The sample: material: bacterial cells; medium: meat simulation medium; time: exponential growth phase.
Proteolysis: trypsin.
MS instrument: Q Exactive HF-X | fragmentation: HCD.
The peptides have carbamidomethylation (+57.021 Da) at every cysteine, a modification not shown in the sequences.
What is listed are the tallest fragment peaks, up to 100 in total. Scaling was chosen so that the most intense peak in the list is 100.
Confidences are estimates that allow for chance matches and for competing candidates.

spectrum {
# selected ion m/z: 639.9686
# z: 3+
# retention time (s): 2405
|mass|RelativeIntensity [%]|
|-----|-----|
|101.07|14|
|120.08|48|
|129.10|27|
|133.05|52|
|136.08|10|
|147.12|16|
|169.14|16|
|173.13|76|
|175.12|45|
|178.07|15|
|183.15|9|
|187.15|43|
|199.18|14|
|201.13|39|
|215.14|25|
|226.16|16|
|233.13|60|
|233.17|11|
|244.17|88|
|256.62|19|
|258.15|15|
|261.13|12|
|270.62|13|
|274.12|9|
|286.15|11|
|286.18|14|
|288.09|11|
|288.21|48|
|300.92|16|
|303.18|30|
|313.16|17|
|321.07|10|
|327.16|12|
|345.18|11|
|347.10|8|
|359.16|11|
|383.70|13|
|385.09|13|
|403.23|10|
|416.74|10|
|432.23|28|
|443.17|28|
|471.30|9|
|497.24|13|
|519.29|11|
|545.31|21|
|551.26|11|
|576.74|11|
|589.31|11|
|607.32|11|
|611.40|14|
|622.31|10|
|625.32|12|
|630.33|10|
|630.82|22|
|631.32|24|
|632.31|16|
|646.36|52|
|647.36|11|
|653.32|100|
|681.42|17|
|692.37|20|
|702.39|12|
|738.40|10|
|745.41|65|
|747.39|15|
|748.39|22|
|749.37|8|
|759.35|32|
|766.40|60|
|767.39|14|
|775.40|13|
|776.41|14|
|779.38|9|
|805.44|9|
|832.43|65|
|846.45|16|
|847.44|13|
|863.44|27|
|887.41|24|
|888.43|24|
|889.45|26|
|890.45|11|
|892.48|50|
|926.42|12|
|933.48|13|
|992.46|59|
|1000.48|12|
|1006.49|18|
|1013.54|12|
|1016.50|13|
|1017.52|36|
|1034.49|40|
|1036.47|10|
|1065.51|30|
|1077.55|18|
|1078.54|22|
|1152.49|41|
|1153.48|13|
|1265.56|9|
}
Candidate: HGM(ox)TPIICCGETLEQR - 99%
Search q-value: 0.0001 | Protein: Triosephosphate isomerase (tpiA, A0A1D2K0X9) | Protein positions: 119-134 | Taxon: Brochothrix thermosphacta | Residues the ladder does not order: H1-T4
Explained peaks:
- imm. Q, 101.07
- imm. C(cam), 133.05
- y(1), 175.12
- b(5)(2+), 270.62
- y(2)-NH3, 286.15
- y(2), 303.18
- b(6)(2+), 327.16
- internal CGE, 347.10
- b(7)(2+), 383.70
- y(3), 432.23
- b(4), 443.17
- y(4), 545.31
- y(9)(2+), 576.74
- y(5), 646.36
- b(6), 653.32
- b(7)-H2O, 748.39
- b(7), 766.40
- y(6), 775.40
- y(7), 832.43
- b(8), 926.42
- y(8), 992.46
- y(9), 1152.49
- y(10), 1265.56